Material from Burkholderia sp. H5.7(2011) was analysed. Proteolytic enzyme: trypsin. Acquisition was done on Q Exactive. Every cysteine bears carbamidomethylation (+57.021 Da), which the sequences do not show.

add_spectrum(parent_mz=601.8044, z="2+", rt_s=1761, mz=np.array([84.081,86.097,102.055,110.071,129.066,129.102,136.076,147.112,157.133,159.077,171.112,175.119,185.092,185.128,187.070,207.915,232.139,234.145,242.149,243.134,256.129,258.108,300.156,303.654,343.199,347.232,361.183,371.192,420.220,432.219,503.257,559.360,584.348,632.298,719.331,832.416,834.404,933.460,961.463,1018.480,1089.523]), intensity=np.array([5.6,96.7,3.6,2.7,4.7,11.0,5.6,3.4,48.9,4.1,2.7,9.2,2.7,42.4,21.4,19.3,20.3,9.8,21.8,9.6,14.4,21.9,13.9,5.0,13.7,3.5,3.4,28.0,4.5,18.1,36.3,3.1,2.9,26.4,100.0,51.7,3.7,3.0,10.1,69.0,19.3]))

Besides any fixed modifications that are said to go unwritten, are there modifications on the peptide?
No, nothing to report.

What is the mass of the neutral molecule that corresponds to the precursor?
Neutral mass: 1201.594 Da; formula: (m/z − 1.00728) × 2.

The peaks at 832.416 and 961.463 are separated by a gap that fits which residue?
The residue mass of glutamate (E) is 129.043, which matches the gap of 129.047.

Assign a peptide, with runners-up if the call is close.
LAGELSEAAEGR, 0.99

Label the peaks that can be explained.
Imm-L/I = 86.097; Imm-E = 102.055; int AG = 129.066; a2 = 157.133; int GE-CO = 159.077; y1 = 175.119; b2 = 185.128; int GE = 187.070; y2 = 232.139; b3 = 242.149; int EL = 243.134; int AGE = 258.108; int GEL = 300.156; a4 = 343.199; y3 = 361.183; b4 = 371.192; y4 = 432.219; y5 = 503.257; y6 = 632.298; y7 = 719.331; y8 = 832.416; y9 = 961.463; y10 = 1018.480; y11 = 1089.523

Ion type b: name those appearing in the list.
b2, b3 and b4.

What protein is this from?
Small ribosomal subunit protein uS7 (rpsG, A0A107XT45, Burkholderia ubonensis), residues 120 to 131 (shared; other genes: 1).

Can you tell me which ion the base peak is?
The peak at m/z 719.331 is assigned to y7, which represents the last 7 residues (SEAAEGR), charge 1+.